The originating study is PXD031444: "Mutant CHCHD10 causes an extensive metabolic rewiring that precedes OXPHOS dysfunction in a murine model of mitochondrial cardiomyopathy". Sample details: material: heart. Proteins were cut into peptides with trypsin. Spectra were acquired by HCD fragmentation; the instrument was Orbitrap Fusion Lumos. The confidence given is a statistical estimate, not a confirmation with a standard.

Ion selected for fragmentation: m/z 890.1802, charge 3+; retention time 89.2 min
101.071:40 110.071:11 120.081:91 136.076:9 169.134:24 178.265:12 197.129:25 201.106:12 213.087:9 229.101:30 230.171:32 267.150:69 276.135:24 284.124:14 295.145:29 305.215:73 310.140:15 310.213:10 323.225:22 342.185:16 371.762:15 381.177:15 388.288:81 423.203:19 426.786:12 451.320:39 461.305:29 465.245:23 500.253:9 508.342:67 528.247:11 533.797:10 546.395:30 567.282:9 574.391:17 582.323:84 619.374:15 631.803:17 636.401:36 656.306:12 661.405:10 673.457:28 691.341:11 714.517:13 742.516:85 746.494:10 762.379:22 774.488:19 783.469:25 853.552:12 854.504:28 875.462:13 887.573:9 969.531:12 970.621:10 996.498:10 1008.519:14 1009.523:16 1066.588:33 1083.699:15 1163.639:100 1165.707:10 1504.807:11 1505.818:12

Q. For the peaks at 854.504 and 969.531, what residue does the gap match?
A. The spacing comes out at 115.027. That corresponds to aspartate (D), residue mass 115.027.

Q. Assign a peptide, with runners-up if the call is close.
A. FFQPVLK(+304.21)PMLPPDAFQGK(+304.21)
Estimated confidence: 0.99

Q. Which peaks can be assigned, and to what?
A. 101.071 (Imm-Q), 120.081 (Imm-F), 169.134 (int. PV-CO), 197.129 (int. PV), 201.106 (int. PM-CO), 213.087 (int. PD), 229.101 (int. PM), 267.150 (a_2), 276.135 (int. FQ), 284.124 (int. PDA), 295.145 (b_2), 305.215 (cleaved tag), 310.140 (int. PPD), 310.213 (int. PVL), 342.185 (int. PML), 381.177 (int. PPDA), 423.203 (b_3), 451.320 (y_1), 508.342 (y_2), 528.247 (int. PPDAF), 533.797 (y_7^2), 546.395 (int. LK(+304.21)), 582.323 (y_8^2), 619.374 (y_3-NH3), 636.401 (y_3), 656.306 (int. PPDAFQ), 661.405 (int. K(+304.21)PM), 742.516 (int. PVLK(+304.21)), 774.488 (int. LK(+304.21)PM), 783.469 (y_4), 854.504 (y_5), 969.531 (y_6), 1066.588 (y_7), 1163.639 (y_8), 1504.807 (y_11), 1505.818 (y_11 isotope)

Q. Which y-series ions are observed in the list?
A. y1, y2, y3, y4, y5, y6, y7, y8 and y11.

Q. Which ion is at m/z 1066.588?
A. Ion y_7 is the peak at m/z 1066.588: the last 7 residues (PDAFQGK), charge 1+.

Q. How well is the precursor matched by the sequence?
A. That is an error of +3.0 ppm, since the calculated m/z is 890.1775.

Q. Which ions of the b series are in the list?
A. b2 and b3.